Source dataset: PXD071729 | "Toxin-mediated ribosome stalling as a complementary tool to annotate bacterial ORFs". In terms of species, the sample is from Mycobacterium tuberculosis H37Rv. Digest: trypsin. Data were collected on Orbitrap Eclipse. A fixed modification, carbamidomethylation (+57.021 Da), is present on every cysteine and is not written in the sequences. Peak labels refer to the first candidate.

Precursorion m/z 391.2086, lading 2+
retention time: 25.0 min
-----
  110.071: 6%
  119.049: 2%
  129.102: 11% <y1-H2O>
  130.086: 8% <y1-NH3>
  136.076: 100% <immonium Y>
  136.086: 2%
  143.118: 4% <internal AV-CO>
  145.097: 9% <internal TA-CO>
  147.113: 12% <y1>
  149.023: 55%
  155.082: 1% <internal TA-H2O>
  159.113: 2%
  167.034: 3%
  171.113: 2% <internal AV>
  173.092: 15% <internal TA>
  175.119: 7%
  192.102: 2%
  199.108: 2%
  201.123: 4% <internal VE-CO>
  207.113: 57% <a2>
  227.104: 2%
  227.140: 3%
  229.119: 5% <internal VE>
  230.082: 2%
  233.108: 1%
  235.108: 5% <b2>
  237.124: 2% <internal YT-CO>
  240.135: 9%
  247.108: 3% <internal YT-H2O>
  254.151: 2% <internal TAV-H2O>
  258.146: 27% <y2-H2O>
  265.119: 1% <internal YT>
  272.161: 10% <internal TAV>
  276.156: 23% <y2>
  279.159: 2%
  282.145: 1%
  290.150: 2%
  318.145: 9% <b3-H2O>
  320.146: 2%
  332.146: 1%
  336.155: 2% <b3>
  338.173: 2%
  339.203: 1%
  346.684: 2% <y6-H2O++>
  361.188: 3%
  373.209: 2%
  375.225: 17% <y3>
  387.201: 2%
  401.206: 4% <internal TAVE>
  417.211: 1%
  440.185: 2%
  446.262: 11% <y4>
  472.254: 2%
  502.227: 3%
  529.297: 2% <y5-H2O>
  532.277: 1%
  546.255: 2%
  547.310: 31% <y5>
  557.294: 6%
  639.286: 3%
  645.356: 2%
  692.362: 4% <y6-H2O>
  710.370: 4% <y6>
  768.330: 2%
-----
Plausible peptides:
- AYTAVEK - 99%
Mods: none | Calculated monoisotopic mass: 780.4018 Da | Error: +1.1 ppm | Intensity explained: 73% | Cleavages seen: 6 of 6 | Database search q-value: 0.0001 | Species: Mycobacterium tuberculosis | Residues whose order the peaks leave open: none